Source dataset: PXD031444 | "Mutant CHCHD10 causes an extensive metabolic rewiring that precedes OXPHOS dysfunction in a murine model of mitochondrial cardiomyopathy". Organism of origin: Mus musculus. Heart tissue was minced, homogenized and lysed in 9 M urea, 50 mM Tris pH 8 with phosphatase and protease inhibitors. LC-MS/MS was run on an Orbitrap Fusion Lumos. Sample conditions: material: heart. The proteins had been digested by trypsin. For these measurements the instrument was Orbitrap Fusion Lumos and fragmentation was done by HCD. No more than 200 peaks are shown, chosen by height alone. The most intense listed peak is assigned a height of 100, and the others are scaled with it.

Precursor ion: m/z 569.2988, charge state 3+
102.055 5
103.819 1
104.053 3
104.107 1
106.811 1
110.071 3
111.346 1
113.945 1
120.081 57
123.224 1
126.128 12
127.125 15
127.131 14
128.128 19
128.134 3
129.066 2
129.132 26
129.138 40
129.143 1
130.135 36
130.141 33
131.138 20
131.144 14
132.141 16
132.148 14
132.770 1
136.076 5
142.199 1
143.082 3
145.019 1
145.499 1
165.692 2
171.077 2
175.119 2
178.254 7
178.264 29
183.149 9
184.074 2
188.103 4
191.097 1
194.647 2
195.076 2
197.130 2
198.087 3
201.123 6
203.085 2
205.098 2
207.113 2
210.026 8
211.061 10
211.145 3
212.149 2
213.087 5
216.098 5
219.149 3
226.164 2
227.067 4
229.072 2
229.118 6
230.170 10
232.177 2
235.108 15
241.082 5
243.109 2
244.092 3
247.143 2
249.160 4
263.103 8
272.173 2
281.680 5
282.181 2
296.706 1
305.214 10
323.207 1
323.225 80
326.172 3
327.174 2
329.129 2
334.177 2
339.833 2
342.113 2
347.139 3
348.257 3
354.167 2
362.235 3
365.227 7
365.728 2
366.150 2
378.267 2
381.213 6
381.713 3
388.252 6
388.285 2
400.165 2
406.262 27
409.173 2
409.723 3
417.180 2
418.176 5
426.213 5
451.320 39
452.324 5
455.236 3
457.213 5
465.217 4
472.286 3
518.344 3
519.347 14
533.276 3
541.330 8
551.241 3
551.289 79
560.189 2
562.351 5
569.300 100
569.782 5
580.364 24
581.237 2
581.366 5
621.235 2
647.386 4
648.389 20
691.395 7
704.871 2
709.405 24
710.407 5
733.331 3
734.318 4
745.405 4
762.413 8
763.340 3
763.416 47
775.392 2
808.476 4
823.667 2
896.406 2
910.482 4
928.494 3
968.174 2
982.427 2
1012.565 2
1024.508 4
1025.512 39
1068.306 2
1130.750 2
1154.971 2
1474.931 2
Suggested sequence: NTMAYIGFVEEK[+304.2071] (prob. 99%)
Molecular formula: C71[13C]7H121N15[15N]2O23S; Precursor error: +1.7 ppm; Share of listed intensity explained: 49%; Bonds covered: 9 of 11; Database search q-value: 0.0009; Protein: PDZ and LIM domain protein 5 (Pdlim5, Q8CI51); Residues: 446-457
Fragment ions:
E immonium: 102.055
M immonium: 104.053
F immonium: 120.081
tag reporter: 126.128
tag reporter: 127.125
tag reporter: 127.131
tag reporter: 128.128
tag reporter: 128.134
tag reporter: 129.132
tag reporter: 129.138
tag reporter: 129.143
tag reporter: 130.135
tag reporter: 130.141
tag reporter: 131.138
tag reporter: 131.144
tag reporter: 132.141
tag reporter: 132.148
Y immonium: 136.076
a2+: 188.103
b2-H2O+: 198.087
b2+: 216.098
y1++: 226.164
y2-H2O++: 281.680
y2-H2O++ M+1: 282.181
whole tag: 305.214
b3-H2O+: 329.129
int YIG: 334.177
b3+: 347.139
int MAY: 366.150
b4-H2O+: 400.165
b4+: 418.176
y1+: 451.320
y1+ M+1: 452.324
y2-H2O+: 562.351
precursor+++: 569.300
y2+: 580.364
b5+: 581.237
y2+ M+1: 581.366
y3-H2O+: 691.395
y3+: 709.405
y3+ M+1: 710.407
b7-H2O+: 733.331
b7-NH3+: 734.318
y4+: 808.476
y6+: 1012.565